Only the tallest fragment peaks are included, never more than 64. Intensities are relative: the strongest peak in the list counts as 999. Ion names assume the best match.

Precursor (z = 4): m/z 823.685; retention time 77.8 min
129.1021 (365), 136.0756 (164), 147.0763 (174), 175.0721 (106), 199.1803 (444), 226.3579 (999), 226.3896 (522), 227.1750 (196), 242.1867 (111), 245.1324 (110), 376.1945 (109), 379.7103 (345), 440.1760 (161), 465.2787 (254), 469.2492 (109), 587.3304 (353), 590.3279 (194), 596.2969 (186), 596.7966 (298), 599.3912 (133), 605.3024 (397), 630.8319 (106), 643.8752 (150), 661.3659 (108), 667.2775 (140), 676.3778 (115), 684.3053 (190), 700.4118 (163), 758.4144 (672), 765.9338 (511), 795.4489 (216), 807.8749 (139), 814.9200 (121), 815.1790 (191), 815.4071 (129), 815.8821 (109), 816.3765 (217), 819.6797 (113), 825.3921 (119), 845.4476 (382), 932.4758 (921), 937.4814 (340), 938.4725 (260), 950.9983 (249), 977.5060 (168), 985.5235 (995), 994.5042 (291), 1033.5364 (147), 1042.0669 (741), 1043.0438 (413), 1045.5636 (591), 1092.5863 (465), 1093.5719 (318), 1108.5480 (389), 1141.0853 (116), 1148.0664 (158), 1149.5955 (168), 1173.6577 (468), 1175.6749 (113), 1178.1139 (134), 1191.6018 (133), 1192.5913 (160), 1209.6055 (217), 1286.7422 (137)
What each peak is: y3 = 376.19; y5 = 590.33; y6 = 661.37; y7 = 758.41; y7^2 = 379.71; y8 = 845.45; y9 = 932.48; y10 = 1045.56; y11 = 1173.66; y11^2 = 587.33; y12 = 1286.74; y12^2 = 643.88; y13^2 = 700.41; y14^2 = 765.93; y18^2 = 985.52; y19^2 = 1042.07; y20^2 = 1092.59; y21^2 = 1149.60; y22^2 = 1178.11; b2 = 227.18; b4 = 465.28; b6 = 676.38; b8 = 937.48; b8^2 = 469.25; b9 = 994.50; b10 = 1108.55; b11 = 1209.61; b11^2 = 605.30; y19-NH3^2 = 1033.54; y21-NH3^2 = 1141.09; b11-H2O = 1191.60; b11-NH3 = 1192.59; b11-H2O^2 = 596.30; b11-NH3^2 = 596.80; b15-H2O^2 = 815.88; b15-NH3^2 = 816.38; a2 = 199.18; int SS-CO = 147.08; int SS = 175.07; int IK = 242.19; int IM = 245.13; int LD(-18.01)ND = 440.18
Candidate: IITHPNFNGNTLD(-18.01)NDIMLIKLSSPATLNSR
How sure: 0.45
Lower-ranked matches: IITHPNFNGNTLDND(-18.01)IMLIKLSSPATLNSR, 0.45
Localization is not certain.
Source protein: Trypsin (P00761)
Neutral mass: 3290.711 Da

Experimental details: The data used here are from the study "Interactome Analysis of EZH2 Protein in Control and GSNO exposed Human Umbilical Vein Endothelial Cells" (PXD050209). This sample is of Homo sapiens origin. Sample details: strain: HUVEC; material: endothelial cell lysate; extract: EZH2 immunoprecipitate. The digesting enzyme was trypsin. Recorded with HCD fragmentation (instrument: Orbitrap Exploris 240).